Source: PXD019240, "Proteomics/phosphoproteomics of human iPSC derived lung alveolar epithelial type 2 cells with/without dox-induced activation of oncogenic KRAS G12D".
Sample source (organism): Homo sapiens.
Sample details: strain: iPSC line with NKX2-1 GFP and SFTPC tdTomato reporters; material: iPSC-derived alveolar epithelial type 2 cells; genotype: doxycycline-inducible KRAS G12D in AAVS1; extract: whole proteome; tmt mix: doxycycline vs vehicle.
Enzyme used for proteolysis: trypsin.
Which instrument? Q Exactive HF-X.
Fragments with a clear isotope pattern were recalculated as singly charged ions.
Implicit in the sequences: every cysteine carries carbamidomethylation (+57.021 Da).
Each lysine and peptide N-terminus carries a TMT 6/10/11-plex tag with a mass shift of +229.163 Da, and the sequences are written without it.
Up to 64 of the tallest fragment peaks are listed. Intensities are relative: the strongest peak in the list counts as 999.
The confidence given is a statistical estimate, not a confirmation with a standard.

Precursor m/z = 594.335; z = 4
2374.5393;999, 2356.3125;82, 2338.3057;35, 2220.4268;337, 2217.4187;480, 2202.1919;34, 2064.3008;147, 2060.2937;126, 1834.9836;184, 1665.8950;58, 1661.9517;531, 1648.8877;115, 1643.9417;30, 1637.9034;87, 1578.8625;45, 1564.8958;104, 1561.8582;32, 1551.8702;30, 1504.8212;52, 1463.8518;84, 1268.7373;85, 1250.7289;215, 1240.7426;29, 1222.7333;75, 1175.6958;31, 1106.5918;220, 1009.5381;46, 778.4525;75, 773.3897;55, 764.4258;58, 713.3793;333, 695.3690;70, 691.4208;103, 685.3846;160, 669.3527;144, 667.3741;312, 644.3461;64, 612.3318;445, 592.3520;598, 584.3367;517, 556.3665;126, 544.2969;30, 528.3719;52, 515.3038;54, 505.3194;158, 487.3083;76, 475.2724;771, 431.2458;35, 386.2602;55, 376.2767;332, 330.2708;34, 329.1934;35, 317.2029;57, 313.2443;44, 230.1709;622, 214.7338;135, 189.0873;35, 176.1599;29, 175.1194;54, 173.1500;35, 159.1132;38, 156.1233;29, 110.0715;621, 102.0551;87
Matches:
* STGHTPTKPSGSSVSEK (confident)
Elemental formula: C93[13C]12H175N24[15N]3O34 | Calculated monoisotopic mass: 2373.3108 Da | Bonds covered: 13 of 16 | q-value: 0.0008 | Species: Homo sapiens | Precursor neutral mass: 2373.311 Da
Marked peaks:
ion	m/z
b3	475.2724
tag ion	230.1709
Imm-H	110.0715
y3	592.3520
y12	1661.9517
a4	584.3367
b4	612.3318
b5	713.3793
y1	376.2767
y9	1106.5918
b8-H2O	1250.7289
a5	685.3846
y2	505.3194
internal-PTK	556.3665
y11	1564.8958
y4	691.4208
Imm-E	102.0551
b8	1268.7373
y10	1463.8518
y2-H2O	487.3083
y5	778.4525
b5-H2O	695.3690
b13-H2O	1665.8950
b1	317.2029
y8	1009.5381
b12-H2O	1578.8625
y12-H2O	1643.9417
a8	1240.7426